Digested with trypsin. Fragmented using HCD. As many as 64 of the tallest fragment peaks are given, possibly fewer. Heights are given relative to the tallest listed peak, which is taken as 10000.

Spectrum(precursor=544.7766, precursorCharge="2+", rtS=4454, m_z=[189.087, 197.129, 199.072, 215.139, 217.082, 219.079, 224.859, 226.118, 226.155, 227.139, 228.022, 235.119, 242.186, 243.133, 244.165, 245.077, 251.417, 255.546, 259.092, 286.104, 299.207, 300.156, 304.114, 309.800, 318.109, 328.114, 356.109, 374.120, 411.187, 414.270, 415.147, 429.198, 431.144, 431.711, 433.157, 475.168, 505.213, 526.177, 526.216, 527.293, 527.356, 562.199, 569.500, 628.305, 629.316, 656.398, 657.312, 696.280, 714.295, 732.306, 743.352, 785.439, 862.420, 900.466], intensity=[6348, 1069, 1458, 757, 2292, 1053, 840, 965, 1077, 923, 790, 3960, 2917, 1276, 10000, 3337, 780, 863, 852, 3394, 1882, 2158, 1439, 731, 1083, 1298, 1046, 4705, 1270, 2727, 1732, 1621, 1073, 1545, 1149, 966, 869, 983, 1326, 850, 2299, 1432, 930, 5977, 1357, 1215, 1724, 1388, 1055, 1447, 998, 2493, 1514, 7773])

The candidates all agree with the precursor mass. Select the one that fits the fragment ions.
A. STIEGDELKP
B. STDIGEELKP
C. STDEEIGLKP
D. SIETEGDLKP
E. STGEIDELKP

The answer is C.

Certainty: 99%
Assigned peaks:
y2: 244.165
y8: 900.466
b2: 189.087
internal-DEE: 374.120
b3-H2O: 286.104
internal-DE: 245.077
internal-LK: 242.186
y4: 414.270
y7: 785.439
y5: 527.356
internal-TD: 217.082
internal-EIG: 300.156
internal-GLK: 299.207
b4-H2O: 415.147
internal-EEIG: 429.198
internal-TD-H2O: 199.072
b7: 732.306
b3: 304.114
b5: 562.199
internal-EI: 243.133
y6: 656.398
b4: 433.157
y2-H2O: 226.155
b7-H2O: 714.295
internal-DEE-H2O: 356.109
internal-TDEE: 475.168
y2-NH3: 227.139
internal-EE: 259.092
internal-EI-CO: 215.139